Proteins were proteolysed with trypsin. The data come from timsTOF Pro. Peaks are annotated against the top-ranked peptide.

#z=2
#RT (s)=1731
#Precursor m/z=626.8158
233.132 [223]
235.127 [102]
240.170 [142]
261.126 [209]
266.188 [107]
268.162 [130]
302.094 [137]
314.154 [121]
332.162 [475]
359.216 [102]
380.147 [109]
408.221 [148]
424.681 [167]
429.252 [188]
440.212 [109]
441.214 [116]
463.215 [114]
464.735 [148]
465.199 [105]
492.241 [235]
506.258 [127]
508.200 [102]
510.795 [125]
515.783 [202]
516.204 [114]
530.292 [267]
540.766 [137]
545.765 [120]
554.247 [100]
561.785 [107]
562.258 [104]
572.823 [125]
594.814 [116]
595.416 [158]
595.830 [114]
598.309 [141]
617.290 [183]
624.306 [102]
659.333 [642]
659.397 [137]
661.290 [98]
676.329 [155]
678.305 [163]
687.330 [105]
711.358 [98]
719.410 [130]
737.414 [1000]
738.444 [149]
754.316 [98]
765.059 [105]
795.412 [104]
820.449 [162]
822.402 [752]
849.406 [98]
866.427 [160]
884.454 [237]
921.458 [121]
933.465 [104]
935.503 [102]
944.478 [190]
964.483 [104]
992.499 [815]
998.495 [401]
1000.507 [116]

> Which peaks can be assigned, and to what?
| m/z | ion |
|---|---|
| 530.292 | y5 |
| 659.333 | y6 |
| 822.402 | y7 |
| 921.458 | y8 |
| 992.499 | y9 |
| 261.126 | b2 |
| 332.162 | b3 |
| 268.162 | b3-64 |
| 314.154 | b3-18 |
| 233.132 | a2 |
| 594.814 | precursor-64^2 |
| 463.215 | internal-AVYE |
| 465.199 | internal-YETA |

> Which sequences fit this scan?
M[Oxidation]IAVYETANPK - 0.99

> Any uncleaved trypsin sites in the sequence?
None present.

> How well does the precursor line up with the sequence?
By calculation the m/z is 626.8157, which means an error of +0.1 ppm.

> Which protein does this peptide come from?
Cerebellin-2 (LOC123727253, A0ABM3CYA5, Salmo salar), residues 168 to 178; number of other genes with the same peptide: 1.

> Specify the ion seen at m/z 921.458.
The peak at m/z 921.458 is the ion y8, which here means the last 8 residues (VYETANPK), charge 1+.